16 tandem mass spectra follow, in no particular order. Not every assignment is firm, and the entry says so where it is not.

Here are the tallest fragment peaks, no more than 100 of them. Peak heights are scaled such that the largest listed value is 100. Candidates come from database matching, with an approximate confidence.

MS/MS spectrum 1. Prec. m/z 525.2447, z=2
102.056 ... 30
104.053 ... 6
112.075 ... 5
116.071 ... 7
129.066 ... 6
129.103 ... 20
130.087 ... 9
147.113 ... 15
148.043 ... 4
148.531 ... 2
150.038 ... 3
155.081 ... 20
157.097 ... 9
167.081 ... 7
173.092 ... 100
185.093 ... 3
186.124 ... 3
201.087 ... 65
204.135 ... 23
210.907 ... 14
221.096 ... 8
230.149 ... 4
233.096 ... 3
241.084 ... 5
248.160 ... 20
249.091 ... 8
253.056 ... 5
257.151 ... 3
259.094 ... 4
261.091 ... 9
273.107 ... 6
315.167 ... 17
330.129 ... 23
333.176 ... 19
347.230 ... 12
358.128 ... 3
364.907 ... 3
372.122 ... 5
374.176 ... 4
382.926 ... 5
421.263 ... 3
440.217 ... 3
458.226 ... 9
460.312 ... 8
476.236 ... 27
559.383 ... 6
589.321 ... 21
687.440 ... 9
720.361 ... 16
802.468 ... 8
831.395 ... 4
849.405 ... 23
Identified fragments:
imm. E: 102.06
imm. M: 104.05
y1-H2O: 129.10
y1-NH3: 130.09
y1: 147.11
a2: 173.09
y2-H2O: 186.12
b2: 201.09
y2: 204.14
int EM-CO: 233.10
int EE-H2O: 241.08
int IE[Methyl]: 257.15
int EE: 259.09
int EM: 261.09
int E[Methyl]E: 273.11
y3-H2O: 315.17
b3: 330.13
y3: 333.18
int EMI: 374.18
y4-H2O: 458.23
y4: 476.24
y5: 589.32
y6: 720.36
y7-H2O: 831.40
y7: 849.41
Likeliest peptide: AEEMIE[Methyl]EGK
Probability correct: 90%
Lower-ranked matches: none in contention
Modifications: methylation on E6 | Backbone bonds with an ion: 7 of 8

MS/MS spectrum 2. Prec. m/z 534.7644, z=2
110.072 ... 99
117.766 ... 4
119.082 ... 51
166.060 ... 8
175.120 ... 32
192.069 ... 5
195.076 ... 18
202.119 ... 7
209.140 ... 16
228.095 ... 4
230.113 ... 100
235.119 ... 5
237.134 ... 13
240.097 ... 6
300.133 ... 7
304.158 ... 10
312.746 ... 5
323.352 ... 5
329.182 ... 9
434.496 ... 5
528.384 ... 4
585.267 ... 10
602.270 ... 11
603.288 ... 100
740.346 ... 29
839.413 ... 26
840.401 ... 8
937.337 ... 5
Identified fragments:
imm. H: 110.07
y1: 175.12
a2: 202.12
int VH-CO: 209.14
b2: 230.11
int HP: 235.12
int VH: 237.13
int PW[Oxidation]: 300.13
y2: 304.16
b3: 329.18
y4: 603.29
y5: 740.35
y6: 839.41
Likeliest peptide: TQVHPW[Oxidation]ER
Probability correct: 70%
Lower-ranked matches: TQVHP[Oxidation]WER (5%)
These differ only in where the modification sits.

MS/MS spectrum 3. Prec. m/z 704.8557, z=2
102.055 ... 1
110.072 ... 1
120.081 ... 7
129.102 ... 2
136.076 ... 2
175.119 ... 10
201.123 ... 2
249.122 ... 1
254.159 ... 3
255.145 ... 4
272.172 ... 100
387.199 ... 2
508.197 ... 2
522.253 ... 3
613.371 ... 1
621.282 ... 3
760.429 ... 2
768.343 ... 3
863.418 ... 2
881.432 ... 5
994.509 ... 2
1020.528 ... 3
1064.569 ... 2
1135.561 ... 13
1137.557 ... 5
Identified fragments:
imm. F: 120.08
y1: 175.12
y2-H2O: 254.16
y2-NH3: 255.15
y2: 272.17
y3: 387.20
y5: 613.37
y6: 760.43
b10: 1137.56
Likeliest peptide: DLPDALFIIDPR + an aluminium ion in place of three protons (+23.958 Da) (site open)
Probability correct: 40%
Lower-ranked matches: none in contention

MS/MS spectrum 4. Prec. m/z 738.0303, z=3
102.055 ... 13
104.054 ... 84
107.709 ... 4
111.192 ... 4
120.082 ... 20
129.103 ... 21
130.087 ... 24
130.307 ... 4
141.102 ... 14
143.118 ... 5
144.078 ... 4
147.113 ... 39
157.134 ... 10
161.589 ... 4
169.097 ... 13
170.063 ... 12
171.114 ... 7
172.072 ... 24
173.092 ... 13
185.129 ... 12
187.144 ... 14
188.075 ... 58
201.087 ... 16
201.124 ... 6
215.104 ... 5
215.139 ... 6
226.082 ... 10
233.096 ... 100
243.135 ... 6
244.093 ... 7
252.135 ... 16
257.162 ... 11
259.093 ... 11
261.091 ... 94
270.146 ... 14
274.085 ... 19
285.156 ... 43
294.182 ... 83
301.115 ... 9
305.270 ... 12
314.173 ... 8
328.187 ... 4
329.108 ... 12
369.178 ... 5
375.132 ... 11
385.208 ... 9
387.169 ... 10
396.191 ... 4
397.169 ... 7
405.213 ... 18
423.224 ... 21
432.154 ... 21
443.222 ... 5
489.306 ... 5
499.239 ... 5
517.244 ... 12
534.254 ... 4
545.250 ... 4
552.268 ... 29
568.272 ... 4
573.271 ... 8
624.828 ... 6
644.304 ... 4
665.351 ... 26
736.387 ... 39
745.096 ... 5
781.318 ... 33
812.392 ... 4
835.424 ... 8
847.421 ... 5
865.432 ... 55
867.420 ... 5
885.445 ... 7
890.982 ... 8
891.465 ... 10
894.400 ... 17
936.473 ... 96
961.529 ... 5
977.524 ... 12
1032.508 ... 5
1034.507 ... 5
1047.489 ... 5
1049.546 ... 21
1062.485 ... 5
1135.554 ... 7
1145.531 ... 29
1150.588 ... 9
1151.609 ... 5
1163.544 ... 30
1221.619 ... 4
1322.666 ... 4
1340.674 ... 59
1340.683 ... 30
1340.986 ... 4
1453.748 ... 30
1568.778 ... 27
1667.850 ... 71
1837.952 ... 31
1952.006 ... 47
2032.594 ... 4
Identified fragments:
imm. E: 102.06
imm. M: 104.05
imm. F: 120.08
y1-H2O: 129.10
y1-NH3: 130.09
int PA-CO: 141.10
int GI-CO: 143.12
int NG-CO: 144.08
y1: 147.11
int LA-CO: 157.13
int PA: 169.10
int GI: 171.11
int NG: 172.07
int AT: 173.09
int LA: 185.13
int TL-CO: 187.14
int AE: 201.09
int TL: 215.14
int EN-H2O: 226.08
a2: 233.10
int LE: 243.14
int EN: 244.09
int PAT-H2O: 252.14
int EE: 259.09
b2: 261.09
int PAT: 270.15
int NGI: 285.16
y2: 294.18
int ENG: 301.12
int LAE: 314.17
b3: 375.13
int LAEA: 385.21
y3-H2O: 405.21
y3: 423.22
b4: 432.15
y4-H2O: 534.25
y4: 552.27
b6: 644.30
y5: 665.35
y6: 736.39
b7: 781.32
y7-H2O: 847.42
y7: 865.43
y16²⁺: 890.98
b8: 894.40
y8: 936.47
y9-NH3: 1032.51
y9: 1049.55
b10: 1062.49
b11-H2O: 1145.53
y10: 1150.59
b11: 1163.54
y11: 1221.62
y14: 1568.78
y15: 1667.85
y17: 1837.95
y18: 1952.01
Likeliest peptide: MENGIVDLPATLAEALEEFK with a sodium ion in place of a proton (+21.982 Da); the site is not settled
Probability correct: 90%
Lower-ranked matches: none in contention

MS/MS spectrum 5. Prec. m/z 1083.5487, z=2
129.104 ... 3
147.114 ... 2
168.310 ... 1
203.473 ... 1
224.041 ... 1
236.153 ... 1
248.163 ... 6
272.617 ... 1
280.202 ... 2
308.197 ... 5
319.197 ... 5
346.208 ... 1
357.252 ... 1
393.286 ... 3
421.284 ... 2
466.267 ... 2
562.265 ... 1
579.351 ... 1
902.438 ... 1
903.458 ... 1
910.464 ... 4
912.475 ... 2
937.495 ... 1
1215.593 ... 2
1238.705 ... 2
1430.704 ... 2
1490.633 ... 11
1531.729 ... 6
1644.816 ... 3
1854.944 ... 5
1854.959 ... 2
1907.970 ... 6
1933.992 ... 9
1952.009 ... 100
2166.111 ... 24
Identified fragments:
y1-H2O: 129.10
y1: 147.11
y2: 248.16
int PPI: 308.20
y3: 319.20
int PPIL: 421.28
y4: 466.27
y5: 579.35
y11: 1215.59
y14: 1430.70
y15: 1531.73
y16: 1644.82
y18: 1854.94
y19-H2O: 1933.99
y19: 1952.01
precursor: 2166.11
Likeliest peptide: VDPPILTGSAPEGTTELFATK with a sodium ion in place of a proton (+21.982 Da) (unlocalised)
Probability correct: 90%
Lower-ranked matches: none in contention

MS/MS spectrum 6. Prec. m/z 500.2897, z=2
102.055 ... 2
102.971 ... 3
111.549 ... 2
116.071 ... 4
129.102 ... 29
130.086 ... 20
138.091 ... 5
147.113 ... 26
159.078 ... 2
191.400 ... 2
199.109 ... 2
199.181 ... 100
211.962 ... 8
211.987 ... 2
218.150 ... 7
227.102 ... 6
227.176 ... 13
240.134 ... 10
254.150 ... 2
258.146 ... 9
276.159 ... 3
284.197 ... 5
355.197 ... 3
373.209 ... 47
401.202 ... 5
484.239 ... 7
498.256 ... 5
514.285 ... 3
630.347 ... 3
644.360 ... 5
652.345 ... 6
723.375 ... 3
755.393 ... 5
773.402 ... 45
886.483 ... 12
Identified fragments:
imm. E: 102.06
y1-H2O: 129.10
y1-NH3: 130.09
y1: 147.11
int PE-CO: 199.11
a2: 199.18
int PE: 227.10
b2: 227.18
y2-H2O: 258.15
y2: 276.16
y3-H2O: 355.20
y3: 373.21
int EKE[Methyl]: 401.20
y4-H2O: 498.26
int IEKE[Methyl]: 514.29
y5: 644.36
y6-H2O: 755.39
y6: 773.40
y7: 886.48
Likeliest peptide: LIEKE[Methyl]PEK
Probability correct: 60%
Lower-ranked matches: LIE[Methyl]KEPEK (25%)
These differ only in where the modification sits.

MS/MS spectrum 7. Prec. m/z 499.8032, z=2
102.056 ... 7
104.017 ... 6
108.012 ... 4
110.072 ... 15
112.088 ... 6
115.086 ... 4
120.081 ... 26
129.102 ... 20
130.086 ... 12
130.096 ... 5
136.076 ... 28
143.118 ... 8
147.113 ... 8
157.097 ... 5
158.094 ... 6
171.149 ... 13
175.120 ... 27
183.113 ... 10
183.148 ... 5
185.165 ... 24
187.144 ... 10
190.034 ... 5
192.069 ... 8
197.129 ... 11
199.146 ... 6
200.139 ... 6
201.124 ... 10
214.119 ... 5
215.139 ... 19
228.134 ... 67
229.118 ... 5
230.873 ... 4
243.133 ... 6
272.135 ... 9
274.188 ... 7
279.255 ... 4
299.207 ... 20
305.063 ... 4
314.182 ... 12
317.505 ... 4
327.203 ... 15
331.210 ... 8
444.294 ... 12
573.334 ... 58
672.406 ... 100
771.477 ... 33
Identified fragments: none made
Likeliest peptide: unidentified

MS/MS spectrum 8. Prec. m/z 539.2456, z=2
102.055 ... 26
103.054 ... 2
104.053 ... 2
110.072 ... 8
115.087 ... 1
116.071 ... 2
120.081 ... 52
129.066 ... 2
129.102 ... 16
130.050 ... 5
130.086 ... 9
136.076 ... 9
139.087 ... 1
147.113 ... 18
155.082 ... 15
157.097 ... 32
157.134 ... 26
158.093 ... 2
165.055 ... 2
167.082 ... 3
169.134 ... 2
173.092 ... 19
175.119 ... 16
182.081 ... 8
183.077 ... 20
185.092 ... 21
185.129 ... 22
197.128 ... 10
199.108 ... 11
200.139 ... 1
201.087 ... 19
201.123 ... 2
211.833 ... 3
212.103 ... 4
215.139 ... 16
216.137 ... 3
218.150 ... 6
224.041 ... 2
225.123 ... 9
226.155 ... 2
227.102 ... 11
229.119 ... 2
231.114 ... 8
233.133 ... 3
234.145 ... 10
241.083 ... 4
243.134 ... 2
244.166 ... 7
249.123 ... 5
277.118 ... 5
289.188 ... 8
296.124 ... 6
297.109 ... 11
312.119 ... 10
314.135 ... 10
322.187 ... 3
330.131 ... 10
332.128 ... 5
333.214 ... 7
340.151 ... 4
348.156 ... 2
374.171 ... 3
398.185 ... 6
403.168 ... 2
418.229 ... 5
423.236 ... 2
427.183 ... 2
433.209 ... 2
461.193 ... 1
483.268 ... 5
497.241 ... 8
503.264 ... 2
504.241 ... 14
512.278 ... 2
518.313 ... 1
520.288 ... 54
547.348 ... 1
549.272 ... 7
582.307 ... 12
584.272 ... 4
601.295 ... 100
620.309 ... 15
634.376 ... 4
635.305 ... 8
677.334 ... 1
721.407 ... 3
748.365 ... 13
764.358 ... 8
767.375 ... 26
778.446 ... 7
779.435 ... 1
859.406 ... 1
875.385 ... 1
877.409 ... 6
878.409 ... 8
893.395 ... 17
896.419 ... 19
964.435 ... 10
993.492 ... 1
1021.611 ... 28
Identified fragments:
a1: 102.06
imm. F: 120.08
y1-NH3: 158.09
a2: 173.09
y1: 175.12
b2-H2O: 183.08
b2: 201.09
b3-H2O: 312.12
b3: 330.13
int AEF: 348.16
int EFP: 374.17
int PGE[Methyl]E: 427.18
y4: 504.24
y5-NH3: 584.27
y5: 601.30
y6: 748.37
y7: 877.41
Likeliest peptide: EAEFPGE[Methyl]ER
Probability correct: 45%
Lower-ranked matches: EAEFPGEE[Methyl]R (45%)
These differ only in where the modification sits.

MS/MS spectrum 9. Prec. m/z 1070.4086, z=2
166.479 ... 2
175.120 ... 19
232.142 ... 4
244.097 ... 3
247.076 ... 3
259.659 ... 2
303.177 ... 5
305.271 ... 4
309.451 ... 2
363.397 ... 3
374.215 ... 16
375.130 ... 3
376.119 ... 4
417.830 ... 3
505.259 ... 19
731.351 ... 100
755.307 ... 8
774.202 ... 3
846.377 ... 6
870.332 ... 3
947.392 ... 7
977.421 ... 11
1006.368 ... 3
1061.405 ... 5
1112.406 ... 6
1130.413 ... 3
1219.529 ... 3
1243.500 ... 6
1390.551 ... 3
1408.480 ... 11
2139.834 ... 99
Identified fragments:
y1: 175.12
b2: 247.08
y2: 303.18
y3: 374.22
int ENM: 375.13
b3: 376.12
y4: 505.26
y6: 731.35
y7: 846.38
y15²⁺: 947.39
y8: 977.42
precursor-H2O²⁺: 1061.41
y9-H2O: 1112.41
y9: 1130.41
y10: 1243.50
y11: 1390.55
Likeliest peptide: MDENMEFLEMDPEMAQR + an aluminium ion in place of three protons (+23.958 Da) (site open)
Probability correct: 90%
Lower-ranked matches: none in contention

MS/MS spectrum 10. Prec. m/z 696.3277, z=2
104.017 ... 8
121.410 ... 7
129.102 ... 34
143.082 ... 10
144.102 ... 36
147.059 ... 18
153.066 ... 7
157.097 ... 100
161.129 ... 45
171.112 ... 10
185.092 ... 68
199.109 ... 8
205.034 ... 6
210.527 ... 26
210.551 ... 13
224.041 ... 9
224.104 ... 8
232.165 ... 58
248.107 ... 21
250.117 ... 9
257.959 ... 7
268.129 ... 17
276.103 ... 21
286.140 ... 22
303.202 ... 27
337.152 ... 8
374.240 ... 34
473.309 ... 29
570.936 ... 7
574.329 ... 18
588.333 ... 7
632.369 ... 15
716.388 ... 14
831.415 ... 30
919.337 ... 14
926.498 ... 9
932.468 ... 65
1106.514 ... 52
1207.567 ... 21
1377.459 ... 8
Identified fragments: none made
Likeliest peptide: not identified

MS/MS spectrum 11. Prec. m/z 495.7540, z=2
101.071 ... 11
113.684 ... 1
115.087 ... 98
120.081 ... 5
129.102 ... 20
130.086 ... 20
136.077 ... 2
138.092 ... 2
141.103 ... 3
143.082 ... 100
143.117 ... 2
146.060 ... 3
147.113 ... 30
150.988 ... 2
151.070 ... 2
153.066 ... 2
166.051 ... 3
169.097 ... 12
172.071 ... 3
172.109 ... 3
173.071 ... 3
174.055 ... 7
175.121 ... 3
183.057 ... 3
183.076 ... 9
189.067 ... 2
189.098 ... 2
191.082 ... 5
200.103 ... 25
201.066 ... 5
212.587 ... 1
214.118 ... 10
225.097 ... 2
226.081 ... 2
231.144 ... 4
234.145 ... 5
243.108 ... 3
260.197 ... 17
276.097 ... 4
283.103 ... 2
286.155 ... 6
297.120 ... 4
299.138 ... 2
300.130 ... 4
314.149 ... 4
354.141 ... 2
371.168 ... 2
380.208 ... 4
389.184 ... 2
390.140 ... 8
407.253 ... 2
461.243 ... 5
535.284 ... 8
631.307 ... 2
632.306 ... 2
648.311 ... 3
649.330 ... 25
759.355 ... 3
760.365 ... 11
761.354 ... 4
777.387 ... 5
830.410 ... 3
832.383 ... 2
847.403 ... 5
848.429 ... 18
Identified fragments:
imm. Q: 101.07
a2: 115.09
y1-H2O: 129.10
y1-NH3: 130.09
b2: 143.08
y1: 147.11
int NG: 172.07
int AQ-CO: 172.11
int AQ: 200.10
b3: 214.12
int QN: 243.11
y2: 260.20
int GW[Dioxidation]: 276.10
int QNG: 300.13
int AQNG: 371.17
int GW[Dioxidation]I: 389.18
int NGW[Dioxidation]: 390.14
y3-NH3: 461.24
y4: 535.28
y5-NH3: 632.31
y5: 649.33
y6-NH3: 760.37
y6: 777.39
y7: 848.43
Likeliest peptide: AAAQNGW[Dioxidation]IK
Probability correct: 90%
Lower-ranked matches: none in contention
Modifications: dioxidation on W7 | Backbone bonds with an ion: 6 of 8

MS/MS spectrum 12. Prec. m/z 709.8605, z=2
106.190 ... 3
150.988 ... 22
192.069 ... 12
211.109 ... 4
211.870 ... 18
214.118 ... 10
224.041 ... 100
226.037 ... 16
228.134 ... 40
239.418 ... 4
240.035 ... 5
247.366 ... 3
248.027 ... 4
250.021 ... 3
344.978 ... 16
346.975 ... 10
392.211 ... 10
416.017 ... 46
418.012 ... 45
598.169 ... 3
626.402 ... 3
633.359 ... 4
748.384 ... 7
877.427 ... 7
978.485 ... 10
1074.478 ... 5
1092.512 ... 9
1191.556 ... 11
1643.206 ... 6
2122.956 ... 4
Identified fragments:
b2-NH3: 211.11
b2: 228.13
y4: 392.21
y6: 633.36
y7: 748.38
y8: 877.43
y9: 978.49
y10: 1092.51
Likeliest peptide: INVNTEN[Deamidated]QISSAK
Probability correct: 98%
Lower-ranked matches: none in contention
Modifications: deamidation on N7 | Backbone bonds with an ion: 7 of 12

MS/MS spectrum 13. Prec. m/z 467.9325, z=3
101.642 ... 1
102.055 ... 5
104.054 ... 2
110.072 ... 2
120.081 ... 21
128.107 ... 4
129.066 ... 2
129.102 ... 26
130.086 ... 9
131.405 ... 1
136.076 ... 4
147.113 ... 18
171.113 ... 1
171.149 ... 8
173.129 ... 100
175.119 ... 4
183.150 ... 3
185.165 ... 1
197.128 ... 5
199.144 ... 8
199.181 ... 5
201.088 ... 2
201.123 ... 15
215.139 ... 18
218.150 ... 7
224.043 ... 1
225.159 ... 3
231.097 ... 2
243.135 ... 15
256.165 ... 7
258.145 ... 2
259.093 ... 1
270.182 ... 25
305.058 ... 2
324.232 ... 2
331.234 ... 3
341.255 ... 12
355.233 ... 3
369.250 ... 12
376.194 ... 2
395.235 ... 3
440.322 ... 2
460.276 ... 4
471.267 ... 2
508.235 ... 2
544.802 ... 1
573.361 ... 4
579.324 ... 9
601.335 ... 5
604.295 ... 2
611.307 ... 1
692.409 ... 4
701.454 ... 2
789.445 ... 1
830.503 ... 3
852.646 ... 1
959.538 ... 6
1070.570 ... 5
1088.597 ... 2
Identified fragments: none made
Likeliest peptide: no peptide assigned

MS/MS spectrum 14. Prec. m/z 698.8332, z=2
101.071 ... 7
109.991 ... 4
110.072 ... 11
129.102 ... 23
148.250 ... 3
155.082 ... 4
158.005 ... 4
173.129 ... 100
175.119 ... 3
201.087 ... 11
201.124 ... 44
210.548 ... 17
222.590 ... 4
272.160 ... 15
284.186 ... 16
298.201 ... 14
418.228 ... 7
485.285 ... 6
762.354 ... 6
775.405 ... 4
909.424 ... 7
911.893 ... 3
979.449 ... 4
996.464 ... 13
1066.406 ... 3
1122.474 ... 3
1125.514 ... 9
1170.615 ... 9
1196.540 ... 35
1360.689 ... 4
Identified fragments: none made
Likeliest peptide: no reliable match

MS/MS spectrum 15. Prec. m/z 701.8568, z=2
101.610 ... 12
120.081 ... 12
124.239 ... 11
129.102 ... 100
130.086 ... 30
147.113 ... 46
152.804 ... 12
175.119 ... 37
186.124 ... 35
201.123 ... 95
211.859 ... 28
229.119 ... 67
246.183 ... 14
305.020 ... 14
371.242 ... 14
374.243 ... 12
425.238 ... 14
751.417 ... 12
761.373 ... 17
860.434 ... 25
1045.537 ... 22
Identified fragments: none made
Likeliest peptide: no peptide assigned

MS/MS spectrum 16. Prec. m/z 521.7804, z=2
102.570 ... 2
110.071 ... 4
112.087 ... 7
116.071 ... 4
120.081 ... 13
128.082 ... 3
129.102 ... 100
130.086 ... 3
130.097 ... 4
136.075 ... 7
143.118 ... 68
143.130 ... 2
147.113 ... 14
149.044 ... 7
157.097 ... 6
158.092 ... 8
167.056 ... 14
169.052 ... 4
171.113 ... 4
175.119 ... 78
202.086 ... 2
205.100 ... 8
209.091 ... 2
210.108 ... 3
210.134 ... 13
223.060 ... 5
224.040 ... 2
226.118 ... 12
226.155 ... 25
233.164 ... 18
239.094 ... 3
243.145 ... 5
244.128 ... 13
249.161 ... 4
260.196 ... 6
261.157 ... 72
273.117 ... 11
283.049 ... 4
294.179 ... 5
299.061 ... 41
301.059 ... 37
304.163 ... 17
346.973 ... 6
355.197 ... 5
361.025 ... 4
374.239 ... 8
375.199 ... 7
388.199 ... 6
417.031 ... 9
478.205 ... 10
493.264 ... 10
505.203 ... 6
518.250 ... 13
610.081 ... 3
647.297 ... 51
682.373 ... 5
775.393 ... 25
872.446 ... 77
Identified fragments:
imm. R-NH3: 112.09
a2: 143.12
y1-NH3: 158.09
b2: 171.11
y1: 175.12
int PK: 226.16
y2: 304.16
int PKE: 355.20
y3: 375.20
y6²⁺: 388.20
y8²⁺: 493.26
y4: 518.25
y5: 647.30
y6: 775.39
y7: 872.45
Likeliest peptide: GIPKEE[Methyl]AER
Probability correct: 85%
Lower-ranked matches: none in contention
Modifications: methylation on E6 | Backbone bonds with an ion: 8 of 8

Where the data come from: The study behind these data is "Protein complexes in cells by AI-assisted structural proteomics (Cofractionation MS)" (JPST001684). This one is from Bacillus subtilis subsp. subtilis str. 168. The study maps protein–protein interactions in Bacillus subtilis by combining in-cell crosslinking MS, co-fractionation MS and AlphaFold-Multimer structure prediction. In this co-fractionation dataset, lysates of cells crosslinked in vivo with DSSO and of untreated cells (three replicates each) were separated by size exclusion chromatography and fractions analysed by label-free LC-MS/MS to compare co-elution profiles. For digestion, trypsin was used. The instrument in this experiment was Q Exactive.